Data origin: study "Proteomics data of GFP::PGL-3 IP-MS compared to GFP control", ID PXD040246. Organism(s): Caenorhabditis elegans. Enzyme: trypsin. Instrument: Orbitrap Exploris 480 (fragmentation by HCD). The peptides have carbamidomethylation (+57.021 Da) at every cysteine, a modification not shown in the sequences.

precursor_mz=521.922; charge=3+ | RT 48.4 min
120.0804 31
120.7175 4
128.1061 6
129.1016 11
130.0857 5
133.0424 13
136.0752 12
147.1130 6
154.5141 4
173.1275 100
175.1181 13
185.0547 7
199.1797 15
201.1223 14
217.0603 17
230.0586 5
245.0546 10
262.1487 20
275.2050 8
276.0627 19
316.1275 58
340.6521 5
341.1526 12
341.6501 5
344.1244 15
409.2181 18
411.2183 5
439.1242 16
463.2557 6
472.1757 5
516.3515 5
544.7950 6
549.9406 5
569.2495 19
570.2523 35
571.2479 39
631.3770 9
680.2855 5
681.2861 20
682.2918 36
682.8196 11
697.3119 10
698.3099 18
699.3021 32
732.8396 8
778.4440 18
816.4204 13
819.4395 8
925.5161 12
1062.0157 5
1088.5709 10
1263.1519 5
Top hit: SICDYFFDIQKK, near certain, 99%
Calculated monoisotopic mass: 1562.7439 Da
Explained intensity: 35%
Bond coverage: 8 of 11
Protein match: MHD domain-containing protein (apm-3, Q20736)
Residues the ladder does not order: S1-I2, C3-D4, I9-Q10
Ion assignments:
147.1130: y1
275.2050: y2
516.3515: y4
631.3770: y5
778.4440: y6
925.5161: y7
463.2557: y7^2
1088.5709: y8
544.7950: y8^2
201.1223: b2
129.1016: y1-18
130.0857: y1-17
173.1275: a2
439.1242: int CDY
120.0804: F immonium
133.0424: C(cam) immonium
136.0752: Y immonium